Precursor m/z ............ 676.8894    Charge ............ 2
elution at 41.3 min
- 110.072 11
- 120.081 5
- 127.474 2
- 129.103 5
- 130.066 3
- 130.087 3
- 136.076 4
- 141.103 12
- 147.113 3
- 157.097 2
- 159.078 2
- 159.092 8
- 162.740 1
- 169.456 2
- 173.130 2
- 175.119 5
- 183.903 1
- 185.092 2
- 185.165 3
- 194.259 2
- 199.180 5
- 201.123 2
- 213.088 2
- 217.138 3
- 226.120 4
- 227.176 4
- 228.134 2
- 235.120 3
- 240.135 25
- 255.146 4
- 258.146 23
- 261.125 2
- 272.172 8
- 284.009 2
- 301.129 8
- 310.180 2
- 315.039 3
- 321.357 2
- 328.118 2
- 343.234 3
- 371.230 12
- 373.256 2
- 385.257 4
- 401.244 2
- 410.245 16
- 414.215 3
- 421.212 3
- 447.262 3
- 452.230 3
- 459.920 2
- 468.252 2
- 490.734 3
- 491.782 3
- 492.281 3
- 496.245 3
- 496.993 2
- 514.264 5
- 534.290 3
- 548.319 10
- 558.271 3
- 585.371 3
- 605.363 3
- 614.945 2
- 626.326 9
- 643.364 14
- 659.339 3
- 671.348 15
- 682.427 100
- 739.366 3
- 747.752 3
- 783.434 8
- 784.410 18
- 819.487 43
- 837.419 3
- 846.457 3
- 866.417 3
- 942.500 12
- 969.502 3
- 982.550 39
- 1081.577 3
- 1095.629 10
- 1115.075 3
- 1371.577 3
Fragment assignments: [(110.07, "immonium H"), (136.08, "immonium Y"), (157.10, "int PS-CO"), (173.13, "int SI-CO"), (175.12, "y1"), (185.09, "int PS"), (199.18, "int II-CO"), (201.12, "int SI"), (227.18, "int II"), (235.12, "int HP"), (240.14, "b3-H2O"), (255.15, "y2-NH3"), (258.15, "b3"), (272.17, "y2"), (301.13, "int YH"), (343.23, "a4"), (371.23, "b4"), (385.26, "y3"), (401.24, "y7-H2O++"), (410.25, "y7++"), (414.22, "int IYH"), (491.78, "y8++"), (492.28, "y8++ iso1"), (534.29, "b5"), (548.32, "y9++"), (585.37, "y5"), (671.35, "b6"), (682.43, "y6"), (819.49, "y7"), (837.42, "b8-H2O"), (982.55, "y8"), (1095.63, "y9")]
Match: GSIIYHPSILPR
Estimated confidence: weak
Other possibilities: GSIIYHPSLLPR, weak
Leucine and isoleucine cannot be told apart here.
Neutral mass: 1351.764 Da

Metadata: Sample organism: Homo sapiens. Acquired with HCD fragmentation.